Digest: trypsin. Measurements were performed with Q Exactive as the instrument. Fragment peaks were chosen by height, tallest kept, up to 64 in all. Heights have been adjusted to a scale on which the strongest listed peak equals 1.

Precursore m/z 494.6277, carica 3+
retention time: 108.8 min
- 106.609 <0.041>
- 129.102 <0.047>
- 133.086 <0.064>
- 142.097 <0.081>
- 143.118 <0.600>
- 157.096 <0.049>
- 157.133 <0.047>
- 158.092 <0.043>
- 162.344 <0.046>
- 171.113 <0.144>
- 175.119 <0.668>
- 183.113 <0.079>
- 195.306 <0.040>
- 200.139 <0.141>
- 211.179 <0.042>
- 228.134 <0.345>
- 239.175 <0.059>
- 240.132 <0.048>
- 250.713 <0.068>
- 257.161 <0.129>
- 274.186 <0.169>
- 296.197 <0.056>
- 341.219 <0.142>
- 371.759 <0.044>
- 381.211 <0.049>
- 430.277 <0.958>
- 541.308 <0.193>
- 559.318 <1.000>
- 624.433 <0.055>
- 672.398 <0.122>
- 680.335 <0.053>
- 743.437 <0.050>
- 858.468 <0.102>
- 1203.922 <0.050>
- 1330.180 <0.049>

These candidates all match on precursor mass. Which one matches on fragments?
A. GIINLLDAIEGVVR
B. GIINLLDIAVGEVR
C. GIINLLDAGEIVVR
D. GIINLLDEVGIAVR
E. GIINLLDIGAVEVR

GIINLLDAIEGVVR, labeled A.

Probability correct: 99%
Fragment annotation:
m/z 559.318: y5
m/z 430.277: y4
m/z 175.119: y1
m/z 143.118: a2
m/z 228.134: internal-IN
m/z 541.308: y5-H2O
m/z 274.186: y2
m/z 171.113: b2
m/z 341.219: internal-IIN
m/z 200.139: internal-IN-CO
m/z 257.161: y2-NH3
m/z 672.398: y6
m/z 858.468: y8
m/z 743.437: y7
m/z 381.211: b4-NH3
m/z 157.096: internal-GV
m/z 129.102: internal-GV-CO
m/z 158.092: y1-NH3